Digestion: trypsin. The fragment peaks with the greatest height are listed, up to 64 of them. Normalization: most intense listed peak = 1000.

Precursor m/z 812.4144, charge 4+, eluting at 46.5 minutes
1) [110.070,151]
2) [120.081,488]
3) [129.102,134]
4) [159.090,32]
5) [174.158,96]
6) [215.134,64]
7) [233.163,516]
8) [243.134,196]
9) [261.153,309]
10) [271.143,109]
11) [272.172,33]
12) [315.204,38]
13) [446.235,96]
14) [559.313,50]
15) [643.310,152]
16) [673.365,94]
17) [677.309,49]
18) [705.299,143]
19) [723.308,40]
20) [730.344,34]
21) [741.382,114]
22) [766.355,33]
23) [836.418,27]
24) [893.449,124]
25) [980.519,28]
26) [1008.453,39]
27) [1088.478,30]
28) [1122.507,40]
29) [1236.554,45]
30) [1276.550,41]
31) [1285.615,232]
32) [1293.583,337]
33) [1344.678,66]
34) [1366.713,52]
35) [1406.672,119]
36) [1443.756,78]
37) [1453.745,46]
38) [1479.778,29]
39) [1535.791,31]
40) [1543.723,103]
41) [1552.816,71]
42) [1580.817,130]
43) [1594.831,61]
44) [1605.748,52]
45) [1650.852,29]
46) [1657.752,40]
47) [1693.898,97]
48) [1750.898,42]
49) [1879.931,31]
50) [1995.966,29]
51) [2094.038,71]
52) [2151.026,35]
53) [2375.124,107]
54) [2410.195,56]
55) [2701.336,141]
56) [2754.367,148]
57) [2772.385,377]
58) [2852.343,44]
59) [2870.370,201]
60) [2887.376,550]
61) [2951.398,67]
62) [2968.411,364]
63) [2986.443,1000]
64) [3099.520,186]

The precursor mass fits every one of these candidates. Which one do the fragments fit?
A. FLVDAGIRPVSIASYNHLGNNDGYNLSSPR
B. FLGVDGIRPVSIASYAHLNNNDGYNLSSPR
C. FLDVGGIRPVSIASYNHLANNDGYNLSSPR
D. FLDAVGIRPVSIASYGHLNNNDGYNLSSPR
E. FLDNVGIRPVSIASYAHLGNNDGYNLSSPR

Pick A, FLVDAGIRPVSIASYNHLGNNDGYNLSSPR.

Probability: 0.99
Matched peaks: 110.070 (Imm-H) | 120.081 (Imm-F) | 233.163 (a_2) | 272.172 (y_2) | 446.235 (y_4) | 559.313 (y_5) | 673.365 (y_6) | 836.418 (y_7) | 893.449 (y_8) | 1122.507 (y_10) | 1236.554 (y_11) | 1276.550 (y_12-17) | 1293.583 (y_12) | 1344.678 (b_25(2+)) | 1406.672 (y_13) | 1543.723 (y_14) | 1657.752 (y_15) | 2375.124 (y_22) | 2701.336 (y_25) | 2754.367 (y_26-18) | 2772.385 (y_26) | 2870.370 (b_27-18) | 2887.376 (y_27) | 2968.411 (y_28-18) | 2986.443 (y_28) | 3099.520 (y_29)